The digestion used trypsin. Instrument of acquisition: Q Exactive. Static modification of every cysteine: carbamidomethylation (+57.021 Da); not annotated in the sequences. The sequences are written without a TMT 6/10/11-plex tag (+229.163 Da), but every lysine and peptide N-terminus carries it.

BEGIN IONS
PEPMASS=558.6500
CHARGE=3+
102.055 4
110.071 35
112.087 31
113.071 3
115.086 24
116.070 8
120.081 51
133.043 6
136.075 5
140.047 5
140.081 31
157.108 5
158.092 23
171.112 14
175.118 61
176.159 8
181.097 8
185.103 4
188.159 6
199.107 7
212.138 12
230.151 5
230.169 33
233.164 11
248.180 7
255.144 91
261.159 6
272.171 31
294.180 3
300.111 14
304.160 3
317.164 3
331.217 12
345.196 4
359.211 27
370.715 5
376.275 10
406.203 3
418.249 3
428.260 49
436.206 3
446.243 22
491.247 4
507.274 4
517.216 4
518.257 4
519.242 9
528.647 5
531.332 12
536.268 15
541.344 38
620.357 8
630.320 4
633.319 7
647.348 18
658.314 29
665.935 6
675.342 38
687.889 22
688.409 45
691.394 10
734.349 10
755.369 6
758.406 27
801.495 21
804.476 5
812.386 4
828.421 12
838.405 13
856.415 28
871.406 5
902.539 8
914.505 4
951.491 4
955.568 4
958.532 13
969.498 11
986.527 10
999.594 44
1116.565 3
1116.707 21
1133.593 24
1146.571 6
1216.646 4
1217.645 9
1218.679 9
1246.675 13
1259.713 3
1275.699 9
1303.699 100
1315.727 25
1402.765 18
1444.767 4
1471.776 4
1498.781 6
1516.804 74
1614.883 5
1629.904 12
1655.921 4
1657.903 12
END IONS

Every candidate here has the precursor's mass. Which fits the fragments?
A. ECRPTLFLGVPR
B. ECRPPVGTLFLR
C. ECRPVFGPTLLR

ECRPTLFLGVPR, candidate A. For the b and y ions, the match counts are 17 for A, 7 for B and 7 for C.

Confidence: 99%
Peaks accounted for: 102.055 imm(E), 112.087 imm(R-NH3), 120.081 imm(F), 133.043 imm(C(cam)), 157.108 y1-H2O, 158.092 y1-NH3, 171.112 int. LG, 175.118 y1, 181.097 int. PT-H2O, 199.107 int. PT, 230.169 tag ion, 233.164 int. LF-CO, 255.144 y2-NH3, 261.159 int. LF, 272.171 y2, 331.217 a1, 359.211 b1, 428.260 y4, 491.247 a2, 519.242 b2, 541.344 y5, 647.348 a3, 658.314 b3-NH3, 675.342 b3, 688.409 y6, 755.369 b4-NH3, 801.495 y7, 856.415 b5-NH3, 902.539 y8, 958.532 a6, 969.498 b6-NH3, 986.527 b6, 999.594 y9, 1116.565 b7-NH3, 1133.593 b7, 1218.679 a8, 1246.675 b8, 1275.699 a9, 1303.699 b9, 1315.727 y11, 1402.765 b10